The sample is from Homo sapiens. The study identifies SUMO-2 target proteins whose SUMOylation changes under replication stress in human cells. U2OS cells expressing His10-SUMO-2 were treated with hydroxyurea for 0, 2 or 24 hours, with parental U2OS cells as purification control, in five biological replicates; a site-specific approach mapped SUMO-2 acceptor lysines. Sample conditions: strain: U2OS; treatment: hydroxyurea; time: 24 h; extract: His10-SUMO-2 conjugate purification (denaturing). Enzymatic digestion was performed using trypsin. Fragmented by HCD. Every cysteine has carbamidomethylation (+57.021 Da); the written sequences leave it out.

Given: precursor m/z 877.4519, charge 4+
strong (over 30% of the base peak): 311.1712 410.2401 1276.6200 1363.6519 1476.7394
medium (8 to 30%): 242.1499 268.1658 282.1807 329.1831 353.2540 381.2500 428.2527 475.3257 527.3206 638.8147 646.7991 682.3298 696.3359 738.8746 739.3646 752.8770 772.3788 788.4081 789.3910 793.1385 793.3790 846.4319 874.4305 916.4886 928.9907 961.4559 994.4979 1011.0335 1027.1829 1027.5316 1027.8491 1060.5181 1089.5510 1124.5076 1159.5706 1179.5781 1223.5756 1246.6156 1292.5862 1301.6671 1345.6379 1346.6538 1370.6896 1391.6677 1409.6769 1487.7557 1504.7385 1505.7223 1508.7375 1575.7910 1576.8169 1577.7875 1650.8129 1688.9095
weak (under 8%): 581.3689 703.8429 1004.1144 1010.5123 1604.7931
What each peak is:
y4: 475.3257
y10: 1179.5781
y11 +P: 1276.6200
y11(2+): 638.8147
y12 +S: 1363.6519
y12(2+): 682.3298
y13 +I: 1476.7394
y13(2+): 738.8746
y14 +V: 1575.7910
y14(2+): 788.4081
y15 +L: 1688.9095
y17(2+) +PA: 928.9907
y18(2+) +Y: 1010.5123
y27(3+): 1027.1829
b2 +[Carbamyl]-VV: 242.1499
b3 +S: 329.1831
b4 +V: 428.2527
b5 +V: 527.3206
b12: 1301.6671
b13 +W: 1487.7557
b14 +Y: 1650.8129
b15(2+) +P: 874.4305
y12-18: 1345.6379
y20-17(2+): 1159.5706
b3-18: 311.1712
b4-18: 410.2401
internal PAL: 282.1807
internal PALV: 381.2500
internal PALVIS: 581.3689
Peptide call: [Carbamyl]-VVSVVSATERTEWYPALVISPSCNDDITVKK (99%)
Mods: carbamylation on the N-terminus
Chemical formula: C154H248N40O51S
Monoisotopic mass: 3505.7763 Da
Intensity explained: 64%
Backbone bonds with an ion: 15 of 30
Protein match: AT-rich interactive domain-containing protein 4A (ARID4A, P29374)
Location: 178-208
Organism: Homo sapiens
Residues the ladder does not order: V1-V2, S6-E12, S22-I27, T28-K31